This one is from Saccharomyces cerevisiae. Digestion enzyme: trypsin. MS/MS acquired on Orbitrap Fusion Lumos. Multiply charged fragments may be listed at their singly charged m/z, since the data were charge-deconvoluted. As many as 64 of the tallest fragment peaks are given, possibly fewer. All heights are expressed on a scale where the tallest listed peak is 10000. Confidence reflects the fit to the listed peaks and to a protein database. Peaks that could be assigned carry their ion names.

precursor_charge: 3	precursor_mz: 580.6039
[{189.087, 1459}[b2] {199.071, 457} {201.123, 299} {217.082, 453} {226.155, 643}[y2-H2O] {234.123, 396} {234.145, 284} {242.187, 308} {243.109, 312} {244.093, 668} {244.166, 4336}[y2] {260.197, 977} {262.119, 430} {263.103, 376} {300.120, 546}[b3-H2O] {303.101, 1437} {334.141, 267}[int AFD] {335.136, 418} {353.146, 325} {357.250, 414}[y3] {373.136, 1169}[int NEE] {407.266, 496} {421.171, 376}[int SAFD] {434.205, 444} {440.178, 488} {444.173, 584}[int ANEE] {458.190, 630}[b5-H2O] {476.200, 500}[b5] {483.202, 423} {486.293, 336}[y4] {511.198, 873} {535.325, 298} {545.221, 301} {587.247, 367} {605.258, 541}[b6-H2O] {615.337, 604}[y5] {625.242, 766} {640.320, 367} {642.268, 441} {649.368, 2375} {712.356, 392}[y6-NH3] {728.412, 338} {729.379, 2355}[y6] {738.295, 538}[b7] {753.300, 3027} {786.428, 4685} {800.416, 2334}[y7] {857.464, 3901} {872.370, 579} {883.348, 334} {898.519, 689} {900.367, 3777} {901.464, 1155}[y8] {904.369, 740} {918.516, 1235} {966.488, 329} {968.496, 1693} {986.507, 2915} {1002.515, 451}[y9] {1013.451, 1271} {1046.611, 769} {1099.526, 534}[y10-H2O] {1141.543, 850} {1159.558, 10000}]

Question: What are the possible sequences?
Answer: TSESAFDTTANEEIPK
Conf.: 99%

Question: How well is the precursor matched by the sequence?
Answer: Against the calculated m/z of 580.6039, the error is +0.1 ppm.

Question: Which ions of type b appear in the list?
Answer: b2, b5 and b7.